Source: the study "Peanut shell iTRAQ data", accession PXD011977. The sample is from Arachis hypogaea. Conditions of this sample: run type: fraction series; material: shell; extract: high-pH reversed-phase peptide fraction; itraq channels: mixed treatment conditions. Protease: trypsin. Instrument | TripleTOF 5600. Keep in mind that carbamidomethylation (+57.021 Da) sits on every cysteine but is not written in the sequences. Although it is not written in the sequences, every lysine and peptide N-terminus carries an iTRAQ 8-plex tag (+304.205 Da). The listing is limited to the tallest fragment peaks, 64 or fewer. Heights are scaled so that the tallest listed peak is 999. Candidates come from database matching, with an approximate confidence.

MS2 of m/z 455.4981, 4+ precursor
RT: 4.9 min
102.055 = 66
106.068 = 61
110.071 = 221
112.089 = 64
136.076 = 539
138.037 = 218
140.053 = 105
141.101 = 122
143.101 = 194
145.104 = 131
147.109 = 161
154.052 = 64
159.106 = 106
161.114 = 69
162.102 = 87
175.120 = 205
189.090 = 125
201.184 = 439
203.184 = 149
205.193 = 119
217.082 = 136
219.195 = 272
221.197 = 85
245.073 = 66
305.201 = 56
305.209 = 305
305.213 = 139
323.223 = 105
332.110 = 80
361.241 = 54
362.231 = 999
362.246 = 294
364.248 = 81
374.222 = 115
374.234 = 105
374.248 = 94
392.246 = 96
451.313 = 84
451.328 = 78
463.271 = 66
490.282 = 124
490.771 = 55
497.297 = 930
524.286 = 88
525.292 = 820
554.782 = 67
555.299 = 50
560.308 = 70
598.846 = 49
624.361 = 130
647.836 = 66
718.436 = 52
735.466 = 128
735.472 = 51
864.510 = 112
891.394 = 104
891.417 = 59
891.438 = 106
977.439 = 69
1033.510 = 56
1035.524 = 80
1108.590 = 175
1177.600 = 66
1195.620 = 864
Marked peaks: 175.120 y1 +R, 735.472 y4 +AGK, 864.510 y5 +E, 490.282 y6(2+) +D, 1108.590 y7 +E, 1195.620 y8 +S, 647.836 y9(2+) +V, 362.231 b1 +G, 525.292 b2 +Y, 624.361 b3 +V, 718.436 y4-NH3, 1177.600 y8-H2O, 497.297 a2, 217.082 int. SE, 245.073 int. ED, 102.055 immonium E, 136.076 immonium Y, 305.209 intact tag
Top hit: GYVSEDEAGKR
Estimated confidence: near certain
Calculated mass: 1817.9733 Da
Precursor error: -5.5 ppm
Bond coverage: 8 of 10
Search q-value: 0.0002
Protein: NADPH-protochlorophyllide oxidoreductase (Ahy_A08g040226, A0A445BZ81)
Organism: Arachis hypogaea
Neutral mass: 1817.963 Da